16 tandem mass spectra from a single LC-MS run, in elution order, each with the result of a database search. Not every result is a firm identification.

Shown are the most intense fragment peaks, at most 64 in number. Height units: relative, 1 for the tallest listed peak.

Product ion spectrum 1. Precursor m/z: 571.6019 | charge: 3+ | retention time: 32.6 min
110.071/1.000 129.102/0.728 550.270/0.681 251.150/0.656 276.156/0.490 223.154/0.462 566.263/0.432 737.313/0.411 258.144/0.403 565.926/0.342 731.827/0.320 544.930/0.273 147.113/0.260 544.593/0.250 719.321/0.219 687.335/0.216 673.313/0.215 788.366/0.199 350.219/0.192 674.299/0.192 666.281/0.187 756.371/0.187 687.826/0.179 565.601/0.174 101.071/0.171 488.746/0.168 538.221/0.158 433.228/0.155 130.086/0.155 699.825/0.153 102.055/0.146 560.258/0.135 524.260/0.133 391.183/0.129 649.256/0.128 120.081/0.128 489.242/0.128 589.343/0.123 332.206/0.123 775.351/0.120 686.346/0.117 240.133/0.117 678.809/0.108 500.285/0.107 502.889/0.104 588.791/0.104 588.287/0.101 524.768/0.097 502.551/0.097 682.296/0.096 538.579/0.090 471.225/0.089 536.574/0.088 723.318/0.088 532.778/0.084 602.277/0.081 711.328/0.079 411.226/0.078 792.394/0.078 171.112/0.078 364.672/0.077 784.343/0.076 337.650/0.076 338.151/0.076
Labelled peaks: [(101.071, "immonium Q"), (102.055, "immonium E"), (110.071, "immonium H"), (129.102, "y1-H2O"), (130.086, "y1-NH3"), (147.113, "y1"), (223.154, "a2"), (251.150, "b2"), (258.144, "y2-H2O"), (276.156, "y2"), (332.206, "b3-H2O"), (350.219, "b3"), (391.183, "y3"), (488.746, "b9++"), (524.260, "b10++"), (538.221, "y4"), (550.270, "prec-CH4SO+++"), (565.601, "prec-H2O+++"), (565.926, "prec-NH3+++"), (566.263, "prec-NH3+++ M+1"), (589.343, "b5-H2O"), (602.277, "y5-CH4SO"), (649.256, "y5-NH3"), (666.281, "y5"), (673.313, "y6-CH4SO"), (682.296, "y12++"), (699.825, "y13-CH4SO++"), (719.321, "b13++"), (723.318, "y13-NH3++"), (731.827, "y13++"), (737.313, "y6"), (756.371, "y14-CH4SO++"), (788.366, "y14++")]
Sequence: HLVKED[Dehydrated]GSQAQM[Oxidation]DEK (0.35) or HLVKE[Dehydrated]DGSQAQM[Oxidation]DEK (0.30) or HLVKEDGS[Dehydrated]QAQM[Oxidation]DEK (0.25)
Localization is not certain.

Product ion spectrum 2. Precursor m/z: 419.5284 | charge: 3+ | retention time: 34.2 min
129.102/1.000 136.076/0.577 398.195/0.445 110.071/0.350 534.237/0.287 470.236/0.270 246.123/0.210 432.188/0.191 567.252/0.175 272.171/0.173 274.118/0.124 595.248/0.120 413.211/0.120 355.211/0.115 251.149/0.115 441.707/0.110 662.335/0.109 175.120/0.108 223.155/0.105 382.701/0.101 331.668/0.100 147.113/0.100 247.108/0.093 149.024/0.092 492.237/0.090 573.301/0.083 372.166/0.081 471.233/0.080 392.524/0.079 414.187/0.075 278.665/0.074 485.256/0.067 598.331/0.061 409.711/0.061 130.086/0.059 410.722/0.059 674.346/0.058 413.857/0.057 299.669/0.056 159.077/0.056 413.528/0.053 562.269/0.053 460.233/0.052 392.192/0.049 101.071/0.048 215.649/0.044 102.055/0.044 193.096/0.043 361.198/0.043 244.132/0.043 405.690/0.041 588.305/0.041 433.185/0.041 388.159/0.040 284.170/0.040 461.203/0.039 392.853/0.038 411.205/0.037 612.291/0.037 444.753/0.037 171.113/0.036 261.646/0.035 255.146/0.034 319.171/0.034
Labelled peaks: [(101.071, "a1"), (136.076, "immonium Y"), (175.120, "y1"), (255.146, "y2-NH3"), (272.171, "y2"), (274.118, "b2-H2O"), (299.669, "y5-CH4SO++"), (331.668, "y5++"), (355.211, "y3-CH4SO"), (398.195, "prec-CH4SO+++"), (409.711, "y7-CH4SO++"), (413.528, "prec-H2O+++"), (413.857, "prec-NH3+++"), (432.188, "b4"), (441.707, "y7++"), (470.236, "y4-CH4SO"), (534.237, "y4"), (567.252, "a5"), (595.248, "b5"), (598.331, "y5-CH4SO"), (662.335, "y5")]
Sequence: QYT[Dehydrated]GYKDM[Oxidation]PR (0.65)

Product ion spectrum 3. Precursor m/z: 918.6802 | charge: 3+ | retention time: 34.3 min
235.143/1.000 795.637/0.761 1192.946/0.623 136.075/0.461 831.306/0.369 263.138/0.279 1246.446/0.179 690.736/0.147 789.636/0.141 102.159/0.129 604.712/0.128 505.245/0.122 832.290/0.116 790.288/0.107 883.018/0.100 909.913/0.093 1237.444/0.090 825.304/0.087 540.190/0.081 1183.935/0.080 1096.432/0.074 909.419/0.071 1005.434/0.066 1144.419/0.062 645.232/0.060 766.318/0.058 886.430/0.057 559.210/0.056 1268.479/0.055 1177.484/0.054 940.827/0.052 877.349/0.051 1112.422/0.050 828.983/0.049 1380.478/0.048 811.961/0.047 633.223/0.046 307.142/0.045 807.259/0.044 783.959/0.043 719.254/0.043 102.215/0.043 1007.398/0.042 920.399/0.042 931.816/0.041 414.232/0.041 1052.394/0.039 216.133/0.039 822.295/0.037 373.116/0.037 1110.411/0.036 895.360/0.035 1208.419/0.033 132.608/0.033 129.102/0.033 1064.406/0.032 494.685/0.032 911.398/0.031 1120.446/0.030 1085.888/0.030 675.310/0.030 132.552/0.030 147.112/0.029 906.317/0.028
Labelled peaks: [(129.102, "y1-H2O"), (136.075, "immonium Y"), (147.112, "y1"), (235.143, "a2"), (263.138, "b2"), (307.142, "y2"), (505.245, "y4"), (766.318, "y6"), (877.349, "y7-H2O"), (895.360, "y7"), (1052.394, "y20++"), (1096.432, "y10"), (1237.444, "y23-H2O++"), (1246.446, "y23++"), (1268.479, "y12")]
Sequence: YVP[Oxidation]C[Carbamidomethyl]DHC[Carbamidomethyl]HGSGAEGDGGSETC[Carbamidomethyl]PTC[Carbamidomethyl]K (0.30)

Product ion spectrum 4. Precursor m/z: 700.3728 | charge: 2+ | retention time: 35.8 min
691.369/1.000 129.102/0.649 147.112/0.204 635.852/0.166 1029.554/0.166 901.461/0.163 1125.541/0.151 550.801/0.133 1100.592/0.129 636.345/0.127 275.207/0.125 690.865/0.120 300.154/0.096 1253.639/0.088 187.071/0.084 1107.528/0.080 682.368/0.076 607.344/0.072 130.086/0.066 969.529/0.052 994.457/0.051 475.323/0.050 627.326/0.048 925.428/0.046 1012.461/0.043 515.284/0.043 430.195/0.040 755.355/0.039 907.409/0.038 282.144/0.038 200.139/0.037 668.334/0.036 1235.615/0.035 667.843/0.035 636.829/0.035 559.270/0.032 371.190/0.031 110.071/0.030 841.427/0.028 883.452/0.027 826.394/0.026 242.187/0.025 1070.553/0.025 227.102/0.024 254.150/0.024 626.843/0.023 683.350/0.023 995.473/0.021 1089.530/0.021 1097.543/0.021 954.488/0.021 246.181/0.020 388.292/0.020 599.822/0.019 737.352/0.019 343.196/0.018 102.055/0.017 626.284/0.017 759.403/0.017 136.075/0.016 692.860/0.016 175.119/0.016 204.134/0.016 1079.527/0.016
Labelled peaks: [(102.055, "a1"), (129.102, "y1-H2O"), (130.086, "y1-NH3"), (147.112, "y1"), (187.071, "b2"), (200.139, "internal AK"), (242.187, "internal LK"), (275.207, "y2"), (282.144, "b3-H2O"), (300.154, "b3"), (343.196, "a4"), (371.190, "b4"), (388.292, "y3"), (475.323, "y4"), (515.284, "y9++"), (550.801, "y10++"), (607.344, "y11++"), (626.843, "y12-H2O++"), (627.326, "b12++"), (635.852, "y12++"), (691.369, "prec-H2O++"), (883.452, "y8-H2O"), (901.461, "y8"), (907.409, "b9-H2O"), (925.428, "b9"), (994.457, "b10-H2O"), (1012.461, "b10"), (1029.554, "y9"), (1097.543, "a11"), (1100.592, "y10"), (1107.528, "b11-H2O"), (1125.541, "b11"), (1235.615, "b12-H2O"), (1253.639, "b12")]
Sequence: EGLAKD[Dehydrated]EAESLKK (0.35) or EGLAKDE[Dehydrated]AESLKK (0.25) or EGLAKDEAE[Dehydrated]SLKK (0.25)
Localization is not certain.

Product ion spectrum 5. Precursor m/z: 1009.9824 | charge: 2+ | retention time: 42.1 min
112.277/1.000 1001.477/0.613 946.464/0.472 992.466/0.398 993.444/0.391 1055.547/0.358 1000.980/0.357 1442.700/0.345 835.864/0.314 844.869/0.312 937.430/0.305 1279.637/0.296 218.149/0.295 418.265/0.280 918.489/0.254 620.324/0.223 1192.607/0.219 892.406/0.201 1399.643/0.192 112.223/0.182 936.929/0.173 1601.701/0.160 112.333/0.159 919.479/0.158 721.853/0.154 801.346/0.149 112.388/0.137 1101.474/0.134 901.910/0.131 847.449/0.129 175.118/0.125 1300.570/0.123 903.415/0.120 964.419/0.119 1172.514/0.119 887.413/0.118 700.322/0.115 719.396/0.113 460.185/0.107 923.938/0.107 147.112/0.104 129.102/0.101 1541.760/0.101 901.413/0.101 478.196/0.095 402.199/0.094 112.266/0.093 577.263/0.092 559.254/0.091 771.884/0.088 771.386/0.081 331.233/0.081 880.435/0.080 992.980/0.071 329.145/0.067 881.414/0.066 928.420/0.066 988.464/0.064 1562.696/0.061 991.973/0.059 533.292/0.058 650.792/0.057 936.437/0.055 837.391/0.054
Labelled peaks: [(129.102, "y1-H2O"), (147.112, "y1"), (218.149, "y2"), (329.145, "b4-H2O"), (331.233, "y3"), (418.265, "y4"), (460.185, "b5-H2O"), (478.196, "b5"), (533.292, "y5"), (559.254, "b6-H2O"), (577.263, "b6"), (620.324, "y6"), (650.792, "b12++"), (700.322, "b13++"), (719.396, "y7"), (721.853, "y13++"), (771.386, "y14++"), (771.884, "y14++ M+1"), (801.346, "b15++"), (835.864, "b16-H2O++"), (844.869, "b16++"), (847.449, "y8"), (892.406, "b17-H2O++"), (901.413, "b17++"), (901.910, "b17++ M+1"), (918.489, "y9"), (923.938, "y17++"), (928.420, "b18-NH3++"), (936.929, "b18++"), (937.430, "b18++ M+1"), (964.419, "b9"), (1000.980, "prec-H2O++"), (1001.477, "prec-NH3++"), (1055.547, "y10"), (1101.474, "b10"), (1172.514, "b11"), (1192.607, "y11"), (1279.637, "y12"), (1300.570, "b12"), (1399.643, "b13"), (1442.700, "y13"), (1541.760, "y14"), (1601.701, "b15")]
Sequence: ATSSMVYSHHAQVSN[Deamidated]SIAK (0.99)
Modified residues: deamidation on N15; Mass error: -1.2 ppm; Stretches of unproven order: A1-T2, S3-M5

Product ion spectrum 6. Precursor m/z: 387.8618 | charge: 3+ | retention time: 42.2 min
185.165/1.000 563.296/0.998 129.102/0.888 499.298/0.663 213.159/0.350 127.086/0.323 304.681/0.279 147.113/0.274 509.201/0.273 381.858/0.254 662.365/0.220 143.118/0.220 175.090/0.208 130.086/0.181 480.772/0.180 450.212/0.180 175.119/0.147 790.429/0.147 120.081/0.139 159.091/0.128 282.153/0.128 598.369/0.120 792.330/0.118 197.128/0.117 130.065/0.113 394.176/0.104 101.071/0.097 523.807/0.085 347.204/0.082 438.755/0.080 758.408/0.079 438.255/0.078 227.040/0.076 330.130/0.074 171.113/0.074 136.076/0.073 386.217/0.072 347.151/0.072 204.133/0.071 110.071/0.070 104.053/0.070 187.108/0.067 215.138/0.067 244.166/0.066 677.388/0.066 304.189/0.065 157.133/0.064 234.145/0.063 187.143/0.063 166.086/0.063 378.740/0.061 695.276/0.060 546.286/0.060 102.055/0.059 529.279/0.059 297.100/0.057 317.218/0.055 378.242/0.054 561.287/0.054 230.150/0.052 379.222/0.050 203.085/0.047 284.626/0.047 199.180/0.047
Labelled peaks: [(101.071, "a1"), (129.102, "y1-H2O"), (130.086, "y1-NH3"), (147.113, "y1"), (159.091, "immonium W"), (234.145, "y2"), (381.858, "prec-H2O+++"), (394.176, "y3"), (509.201, "y4"), (695.276, "y5"), (792.330, "y6")]
Sequence: QLKPWN[Deamidated]C[Carbamidomethyl]SK (0.98)
Modified residues: deamidation on N6 and carbamidomethylation on C7; Mass error: -1.1 ppm; Stretches of unproven order: Q1-K3

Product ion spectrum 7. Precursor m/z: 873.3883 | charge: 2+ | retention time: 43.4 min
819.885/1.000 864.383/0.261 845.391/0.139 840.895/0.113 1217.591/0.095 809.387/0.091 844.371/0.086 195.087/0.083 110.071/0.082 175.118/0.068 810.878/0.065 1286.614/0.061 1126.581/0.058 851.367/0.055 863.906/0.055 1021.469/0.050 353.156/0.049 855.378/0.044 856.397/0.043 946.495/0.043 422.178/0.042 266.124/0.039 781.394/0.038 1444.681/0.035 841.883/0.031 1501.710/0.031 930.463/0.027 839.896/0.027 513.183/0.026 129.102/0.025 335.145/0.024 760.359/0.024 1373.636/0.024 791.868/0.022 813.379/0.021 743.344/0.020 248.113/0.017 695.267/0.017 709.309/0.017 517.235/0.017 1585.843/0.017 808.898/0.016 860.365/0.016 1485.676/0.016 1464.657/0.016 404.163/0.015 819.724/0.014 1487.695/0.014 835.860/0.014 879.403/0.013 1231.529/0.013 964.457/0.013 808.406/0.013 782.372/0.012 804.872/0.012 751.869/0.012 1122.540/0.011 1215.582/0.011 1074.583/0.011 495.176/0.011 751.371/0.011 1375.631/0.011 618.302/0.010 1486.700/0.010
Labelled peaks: [(110.071, "immonium H"), (175.118, "y1"), (195.087, "b2"), (248.113, "b3-H2O"), (266.124, "b3"), (335.145, "b4-H2O"), (353.156, "b4"), (495.176, "b5-H2O"), (513.183, "b5"), (695.267, "y6"), (851.367, "y8"), (864.383, "prec-H2O++"), (964.457, "y9"), (1021.469, "y10"), (1215.582, "y12-H2O")]
Sequence: HGASC[Carbamidomethyl]P[Oxidation]VGLGVSC[Carbamidomethyl]SADR (0.75)

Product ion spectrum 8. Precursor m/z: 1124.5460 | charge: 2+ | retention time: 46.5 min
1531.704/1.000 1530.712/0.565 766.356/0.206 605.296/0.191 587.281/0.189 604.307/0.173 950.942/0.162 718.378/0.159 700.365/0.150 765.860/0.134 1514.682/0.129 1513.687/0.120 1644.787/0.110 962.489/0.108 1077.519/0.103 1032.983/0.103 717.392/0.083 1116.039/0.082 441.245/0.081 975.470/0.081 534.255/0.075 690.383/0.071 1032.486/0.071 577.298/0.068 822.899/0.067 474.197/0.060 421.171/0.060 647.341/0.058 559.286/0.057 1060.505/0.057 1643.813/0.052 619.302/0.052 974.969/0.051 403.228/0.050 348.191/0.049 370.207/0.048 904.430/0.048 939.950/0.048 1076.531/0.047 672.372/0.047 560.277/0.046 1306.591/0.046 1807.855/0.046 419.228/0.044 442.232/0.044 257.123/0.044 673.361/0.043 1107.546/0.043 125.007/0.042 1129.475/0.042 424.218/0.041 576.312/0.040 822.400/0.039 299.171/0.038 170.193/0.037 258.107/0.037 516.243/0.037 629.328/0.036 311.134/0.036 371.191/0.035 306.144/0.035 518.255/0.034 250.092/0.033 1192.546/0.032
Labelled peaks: [(257.123, "internal QQ"), (299.171, "b3"), (306.144, "internal AAY"), (348.191, "internal AYI"), (370.207, "b4"), (403.228, "y3"), (419.228, "internal AAYI"), (424.218, "b5-NH3"), (441.245, "b5"), (518.255, "y4"), (576.312, "a6"), (587.281, "b6-NH3"), (604.307, "b6"), (619.302, "y5"), (700.365, "b7-NH3"), (717.392, "b7"), (766.356, "y13++"), (822.899, "y14++"), (904.430, "y15++"), (939.950, "y16++"), (962.489, "y8"), (975.470, "y17++"), (1032.486, "y18++"), (1032.983, "y18++ M+1"), (1060.505, "y9-NH3"), (1077.519, "y9"), (1116.039, "prec-NH3++"), (1192.546, "y10"), (1306.591, "y11"), (1513.687, "y13-H2O"), (1514.682, "y13-NH3"), (1531.704, "y13"), (1644.787, "y14"), (1807.855, "y15")]
Sequence: LANAAYIPQNDN[Deamidated]TNKTDQQK (0.90) or LANAAYIPQNDNTN[Deamidated]KTDQQK (0.05)
Localization is not certain.
Modified residues: deamidation on N12; Mass error: +0.3 ppm; Stretches of unproven order: L1-A2, P8-Q9, T13-K15, Q18-K20

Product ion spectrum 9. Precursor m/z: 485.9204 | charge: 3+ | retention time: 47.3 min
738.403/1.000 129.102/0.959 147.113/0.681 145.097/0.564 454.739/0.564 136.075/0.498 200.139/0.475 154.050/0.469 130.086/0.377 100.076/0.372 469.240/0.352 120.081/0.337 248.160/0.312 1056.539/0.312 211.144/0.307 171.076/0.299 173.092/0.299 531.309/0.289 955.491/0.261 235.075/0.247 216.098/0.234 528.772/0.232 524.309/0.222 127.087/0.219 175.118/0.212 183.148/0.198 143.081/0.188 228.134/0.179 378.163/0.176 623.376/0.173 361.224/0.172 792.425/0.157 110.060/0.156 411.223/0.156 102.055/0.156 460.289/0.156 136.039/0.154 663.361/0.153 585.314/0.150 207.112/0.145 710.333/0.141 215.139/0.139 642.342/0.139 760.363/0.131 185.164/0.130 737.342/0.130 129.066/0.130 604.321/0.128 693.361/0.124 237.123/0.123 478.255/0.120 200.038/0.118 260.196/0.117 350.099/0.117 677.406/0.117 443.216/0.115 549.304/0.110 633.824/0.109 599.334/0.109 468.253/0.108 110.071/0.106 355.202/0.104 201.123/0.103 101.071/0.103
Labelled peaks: [(129.102, "y1-H2O"), (130.086, "y1-NH3"), (136.075, "immonium Y"), (145.097, "a2"), (147.113, "y1"), (173.092, "b2"), (469.240, "y7-H2O++"), (528.772, "y8++"), (549.304, "y4"), (585.314, "y9++"), (633.824, "y10-NH3++"), (642.342, "y10++"), (677.406, "y5"), (792.425, "y6"), (955.491, "y7"), (1056.539, "y8")]
Sequence: ATNLTYDKW[Oxidation]TVK (0.70)

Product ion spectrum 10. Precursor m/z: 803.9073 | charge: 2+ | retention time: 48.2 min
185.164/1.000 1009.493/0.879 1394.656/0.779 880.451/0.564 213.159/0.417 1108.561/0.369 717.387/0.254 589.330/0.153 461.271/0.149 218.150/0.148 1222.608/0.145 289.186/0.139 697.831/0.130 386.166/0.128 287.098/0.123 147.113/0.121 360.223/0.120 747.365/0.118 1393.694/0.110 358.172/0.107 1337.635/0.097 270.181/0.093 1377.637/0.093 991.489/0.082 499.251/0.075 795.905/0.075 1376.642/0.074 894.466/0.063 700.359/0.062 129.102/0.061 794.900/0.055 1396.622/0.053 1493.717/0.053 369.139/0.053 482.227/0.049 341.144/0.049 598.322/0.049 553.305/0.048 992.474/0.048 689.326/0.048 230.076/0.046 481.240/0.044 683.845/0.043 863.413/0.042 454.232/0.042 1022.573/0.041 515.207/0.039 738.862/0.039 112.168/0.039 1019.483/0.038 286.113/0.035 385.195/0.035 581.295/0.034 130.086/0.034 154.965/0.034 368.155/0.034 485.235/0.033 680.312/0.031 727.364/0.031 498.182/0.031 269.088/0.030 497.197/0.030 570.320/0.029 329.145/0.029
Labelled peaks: [(129.102, "y1-H2O"), (130.086, "y1-NH3"), (147.113, "y1"), (185.164, "a2"), (213.159, "b2"), (218.150, "y2"), (230.076, "internal N[Deamidated]N"), (270.181, "b3"), (287.098, "internal GN[Deamidated]N"), (289.186, "y3"), (329.145, "internal N[Deamidated]NV"), (358.172, "internal QQT"), (360.223, "y4"), (386.166, "internal VGN[Deamidated]N"), (461.271, "y5"), (481.240, "b5-H2O"), (482.227, "b5-NH3"), (499.251, "b5"), (570.320, "a6"), (581.295, "b6-NH3"), (589.330, "y6"), (598.322, "b6"), (697.831, "y13++"), (700.359, "y7-NH3"), (717.387, "y7"), (727.364, "b7"), (747.365, "y14++"), (794.900, "prec-H2O++"), (880.451, "y8"), (991.489, "y9-H2O"), (992.474, "y9-NH3"), (1009.493, "y9"), (1108.561, "y10"), (1222.608, "y11"), (1337.635, "y12"), (1376.642, "y13-H2O"), (1377.637, "y13-NH3"), (1394.656, "y13"), (1493.717, "y14")]
Sequence: IVGN[Deamidated]NVEYQQTAAAK (0.98)
Modified residues: deamidation on N4; Mass error: +0.1 ppm; Stretches of unproven order: none

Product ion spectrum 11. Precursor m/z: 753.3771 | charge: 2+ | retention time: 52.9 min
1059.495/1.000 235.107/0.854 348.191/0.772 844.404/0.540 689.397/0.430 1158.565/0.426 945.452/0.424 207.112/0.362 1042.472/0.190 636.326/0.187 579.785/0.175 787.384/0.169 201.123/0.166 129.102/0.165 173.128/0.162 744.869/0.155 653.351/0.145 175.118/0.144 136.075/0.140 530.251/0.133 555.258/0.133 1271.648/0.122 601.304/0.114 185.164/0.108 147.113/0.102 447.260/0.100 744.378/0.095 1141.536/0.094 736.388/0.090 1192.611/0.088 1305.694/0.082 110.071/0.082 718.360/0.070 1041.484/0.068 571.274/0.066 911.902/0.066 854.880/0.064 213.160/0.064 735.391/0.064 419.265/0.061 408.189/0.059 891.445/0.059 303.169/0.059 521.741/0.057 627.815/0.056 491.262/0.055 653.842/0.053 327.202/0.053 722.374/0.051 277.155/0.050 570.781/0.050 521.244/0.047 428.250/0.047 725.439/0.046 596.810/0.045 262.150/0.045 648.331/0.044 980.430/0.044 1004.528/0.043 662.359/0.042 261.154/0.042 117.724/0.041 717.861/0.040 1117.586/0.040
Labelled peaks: [(136.075, "immonium Y"), (175.118, "y1"), (185.164, "internal LV-CO"), (207.112, "a2"), (213.160, "internal LV"), (235.107, "b2"), (277.155, "internal YL"), (327.202, "internal LVN"), (348.191, "b3"), (419.265, "a4"), (428.250, "internal LVNT"), (447.260, "b4"), (521.244, "y10-H2O++"), (521.741, "y10-NH3++"), (530.251, "y10++"), (570.781, "y11-H2O++"), (571.274, "y11-NH3++"), (579.785, "y11++"), (601.304, "y6"), (627.815, "y12-NH3++"), (636.326, "y12++"), (717.861, "y13++"), (718.360, "y13++ M+1"), (744.378, "prec-H2O++"), (744.869, "prec-NH3++"), (787.384, "y7"), (844.404, "y8"), (945.452, "y9"), (1041.484, "b10-H2O"), (1059.495, "b10"), (1141.536, "y11-NH3"), (1158.565, "y11"), (1271.648, "y12")]
Sequence: AYLVNTGWN[Ammonia-loss]GSGKR (0.60)

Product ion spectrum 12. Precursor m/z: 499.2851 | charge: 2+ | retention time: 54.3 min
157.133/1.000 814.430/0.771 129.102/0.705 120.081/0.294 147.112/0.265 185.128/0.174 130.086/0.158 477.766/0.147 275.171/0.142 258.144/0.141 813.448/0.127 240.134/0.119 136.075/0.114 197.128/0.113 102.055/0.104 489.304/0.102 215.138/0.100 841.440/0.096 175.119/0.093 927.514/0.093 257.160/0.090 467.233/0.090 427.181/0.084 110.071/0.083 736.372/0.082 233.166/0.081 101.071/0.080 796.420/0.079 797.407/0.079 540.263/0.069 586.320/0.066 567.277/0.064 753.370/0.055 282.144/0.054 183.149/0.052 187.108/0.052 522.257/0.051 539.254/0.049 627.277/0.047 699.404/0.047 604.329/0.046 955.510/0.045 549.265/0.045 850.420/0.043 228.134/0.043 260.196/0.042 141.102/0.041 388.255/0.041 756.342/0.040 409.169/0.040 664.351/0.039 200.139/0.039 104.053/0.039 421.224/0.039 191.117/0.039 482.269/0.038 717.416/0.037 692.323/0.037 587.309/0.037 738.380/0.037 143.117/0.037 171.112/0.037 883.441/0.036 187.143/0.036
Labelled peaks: nothing assigned
Sequence: no confident match

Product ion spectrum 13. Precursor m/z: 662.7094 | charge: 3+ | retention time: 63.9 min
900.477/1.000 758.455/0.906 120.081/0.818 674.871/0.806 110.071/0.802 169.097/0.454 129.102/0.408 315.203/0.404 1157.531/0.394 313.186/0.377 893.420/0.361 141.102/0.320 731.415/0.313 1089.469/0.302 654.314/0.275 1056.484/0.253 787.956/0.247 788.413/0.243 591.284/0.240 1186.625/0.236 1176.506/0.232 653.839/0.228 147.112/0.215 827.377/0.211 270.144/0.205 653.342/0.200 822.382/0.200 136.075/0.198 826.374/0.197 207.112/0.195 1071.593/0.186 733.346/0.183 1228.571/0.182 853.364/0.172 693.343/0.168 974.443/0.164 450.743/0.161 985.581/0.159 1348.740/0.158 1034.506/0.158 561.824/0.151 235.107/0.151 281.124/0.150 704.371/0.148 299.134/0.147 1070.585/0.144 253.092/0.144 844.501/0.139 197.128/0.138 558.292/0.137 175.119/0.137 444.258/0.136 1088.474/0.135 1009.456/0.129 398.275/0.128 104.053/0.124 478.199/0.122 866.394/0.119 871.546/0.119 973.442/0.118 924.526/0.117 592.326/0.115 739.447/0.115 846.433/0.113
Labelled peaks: [(110.071, "immonium H"), (120.081, "immonium F"), (129.102, "y1-H2O"), (147.112, "y1"), (281.124, "b3-H2O"), (299.134, "b3"), (315.203, "y3"), (444.258, "internal PAFK"), (558.292, "b10++"), (561.824, "y10++"), (591.284, "internal PEHNI"), (674.871, "y12++"), (731.415, "y13++"), (758.455, "y7"), (787.956, "y14++"), (844.501, "y15++"), (871.546, "y8"), (985.581, "y9"), (1348.740, "y12")]
Sequence: NT[Dehydrated]TIIIPEHNIPAFKPAK (0.45) or NTT[Dehydrated]IIIPEHNIPAFKPAK (0.45)
Localization is not certain.

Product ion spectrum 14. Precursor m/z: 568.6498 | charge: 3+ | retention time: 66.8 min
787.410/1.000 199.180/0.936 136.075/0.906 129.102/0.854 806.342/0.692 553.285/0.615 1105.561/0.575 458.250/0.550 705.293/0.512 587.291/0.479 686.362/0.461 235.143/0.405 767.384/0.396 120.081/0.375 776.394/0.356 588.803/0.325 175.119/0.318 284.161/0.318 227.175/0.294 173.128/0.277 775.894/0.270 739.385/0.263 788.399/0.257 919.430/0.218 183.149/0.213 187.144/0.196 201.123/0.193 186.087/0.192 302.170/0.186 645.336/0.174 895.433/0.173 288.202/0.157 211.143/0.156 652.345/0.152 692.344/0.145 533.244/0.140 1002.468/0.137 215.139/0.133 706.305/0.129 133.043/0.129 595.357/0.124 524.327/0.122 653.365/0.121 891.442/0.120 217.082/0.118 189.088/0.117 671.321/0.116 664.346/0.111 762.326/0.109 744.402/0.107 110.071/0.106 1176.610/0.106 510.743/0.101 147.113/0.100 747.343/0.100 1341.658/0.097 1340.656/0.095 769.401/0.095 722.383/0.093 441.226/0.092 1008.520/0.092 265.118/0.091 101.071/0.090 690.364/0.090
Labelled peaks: [(101.071, "immonium Q"), (129.102, "y1-H2O"), (136.075, "immonium Y"), (147.113, "y1"), (199.180, "a2"), (227.175, "b2"), (284.161, "internal LST-H2O"), (302.170, "internal LST"), (553.285, "y9++"), (588.803, "y10++"), (645.336, "y11++"), (652.345, "y5"), (739.385, "y13++"), (787.410, "y14-NH3++"), (895.433, "y7"), (1008.520, "y8"), (1105.561, "y9"), (1176.610, "y10")]
Sequence: LLSTLAPLQN[Deamidated]GRYEK (0.90) or LLSTLAPLQ[Deamidated]NGRYEK (0.05)
Localization is not certain.
Modified residues: deamidation on N10; Mass error: +1.3 ppm; Stretches of unproven order: S3-T4, Q9-N10, G11-E14

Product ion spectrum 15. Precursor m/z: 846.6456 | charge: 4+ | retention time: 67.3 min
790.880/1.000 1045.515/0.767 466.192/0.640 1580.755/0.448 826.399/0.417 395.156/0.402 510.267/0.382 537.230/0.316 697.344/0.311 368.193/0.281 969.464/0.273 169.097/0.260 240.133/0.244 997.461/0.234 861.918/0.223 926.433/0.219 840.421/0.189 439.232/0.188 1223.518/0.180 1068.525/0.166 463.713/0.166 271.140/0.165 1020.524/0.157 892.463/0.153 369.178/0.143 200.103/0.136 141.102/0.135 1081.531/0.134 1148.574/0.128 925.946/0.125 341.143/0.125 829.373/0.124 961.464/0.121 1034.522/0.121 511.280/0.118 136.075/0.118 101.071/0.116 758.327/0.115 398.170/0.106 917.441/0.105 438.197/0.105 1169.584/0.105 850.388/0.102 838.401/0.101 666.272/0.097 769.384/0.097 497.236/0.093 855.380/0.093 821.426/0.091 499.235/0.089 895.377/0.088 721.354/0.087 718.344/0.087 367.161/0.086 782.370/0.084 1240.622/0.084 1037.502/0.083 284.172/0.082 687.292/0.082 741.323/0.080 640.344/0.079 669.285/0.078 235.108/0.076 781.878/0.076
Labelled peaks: nothing assigned
Sequence: no confident match

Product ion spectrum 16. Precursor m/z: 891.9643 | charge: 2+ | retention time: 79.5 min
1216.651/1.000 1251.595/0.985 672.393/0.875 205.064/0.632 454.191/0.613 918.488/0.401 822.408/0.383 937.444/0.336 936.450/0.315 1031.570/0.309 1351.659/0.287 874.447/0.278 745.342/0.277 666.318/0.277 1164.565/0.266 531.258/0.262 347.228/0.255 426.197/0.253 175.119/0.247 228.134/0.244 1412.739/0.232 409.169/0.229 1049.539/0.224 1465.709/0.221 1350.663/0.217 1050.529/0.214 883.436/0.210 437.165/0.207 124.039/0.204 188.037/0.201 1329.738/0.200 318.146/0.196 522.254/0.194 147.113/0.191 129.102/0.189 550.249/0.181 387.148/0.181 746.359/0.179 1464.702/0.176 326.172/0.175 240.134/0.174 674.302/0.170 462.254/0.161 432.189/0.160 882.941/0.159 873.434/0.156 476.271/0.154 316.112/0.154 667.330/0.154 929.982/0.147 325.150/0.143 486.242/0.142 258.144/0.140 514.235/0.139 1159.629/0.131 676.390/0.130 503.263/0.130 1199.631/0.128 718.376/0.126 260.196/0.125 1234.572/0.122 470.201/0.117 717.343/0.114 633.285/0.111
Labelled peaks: [(129.102, "y1-H2O"), (147.113, "y1"), (260.196, "y2"), (325.150, "b3"), (426.197, "a4"), (437.165, "b4-NH3"), (454.191, "b4"), (476.271, "y4"), (550.249, "b5-NH3"), (676.390, "y6"), (918.488, "y8"), (1031.570, "y9"), (1159.629, "y10"), (1199.631, "y11-NH3"), (1216.651, "y11"), (1329.738, "y12")]
Sequence: ID[Dehydrated]NEIGQINQSLTDLK (0.80)

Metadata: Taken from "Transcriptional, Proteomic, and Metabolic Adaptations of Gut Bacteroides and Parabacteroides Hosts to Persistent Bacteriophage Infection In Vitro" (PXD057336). Digestion protease: trypsin. For these measurements the instrument was Orbitrap Exploris 480 and fragmentation was done by HCD.